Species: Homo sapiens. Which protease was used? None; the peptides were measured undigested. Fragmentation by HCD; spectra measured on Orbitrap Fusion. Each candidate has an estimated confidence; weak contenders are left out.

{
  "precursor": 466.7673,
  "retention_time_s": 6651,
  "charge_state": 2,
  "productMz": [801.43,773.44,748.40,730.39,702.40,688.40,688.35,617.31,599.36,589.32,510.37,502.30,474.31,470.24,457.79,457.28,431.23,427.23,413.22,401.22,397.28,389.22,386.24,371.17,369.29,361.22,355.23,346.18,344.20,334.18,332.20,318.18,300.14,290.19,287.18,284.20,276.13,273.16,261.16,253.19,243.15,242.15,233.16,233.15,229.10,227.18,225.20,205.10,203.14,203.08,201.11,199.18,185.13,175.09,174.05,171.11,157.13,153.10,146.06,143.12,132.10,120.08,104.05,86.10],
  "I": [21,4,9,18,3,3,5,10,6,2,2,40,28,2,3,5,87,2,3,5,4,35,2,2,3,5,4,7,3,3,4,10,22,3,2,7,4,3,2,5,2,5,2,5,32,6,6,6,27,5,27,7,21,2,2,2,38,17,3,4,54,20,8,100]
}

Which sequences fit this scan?
ALFGIPMAL
Assignment confidence: very high
Other candidates: n/a

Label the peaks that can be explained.
- immonium L/I, 86.10
- immonium M, 104.05
- immonium F, 120.08
- y(1), 132.10
- int. GI-CO, 143.12
- a(2), 157.13
- int. GI, 171.11
- int. MA-CO, 175.09
- b(2), 185.13
- int. PM-CO, 201.11
- int. MA, 203.08
- y(2), 203.14
- int. FG, 205.10
- int. PM, 229.10
- int. LF-CO, 233.16
- int. LF, 261.16
- int. PMA, 300.14
- int. LFG, 318.18
- b(3), 332.20
- y(3), 334.18
- a(4), 361.22
- b(4), 389.22
- y(4)-H2O, 413.22
- y(4), 431.23
- a(5), 474.31
- b(5), 502.30
- b(6), 599.36
- a(7), 702.40
- b(7), 730.39
- y(7), 748.40
- a(8), 773.44
- b(8), 801.43

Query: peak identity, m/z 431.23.
m/z 431.23: y(4), the last 4 residues (PMAL), charge 1+.

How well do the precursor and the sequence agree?
Theoretical m/z 466.7673; mass error -0.1 ppm.

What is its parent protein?
Caveolin-1 (CAV1, Q03135), residues 105 to 113.

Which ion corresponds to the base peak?
The ion immonium L/I accounts for m/z 86.10: the immonium ion of leucine or isoleucine.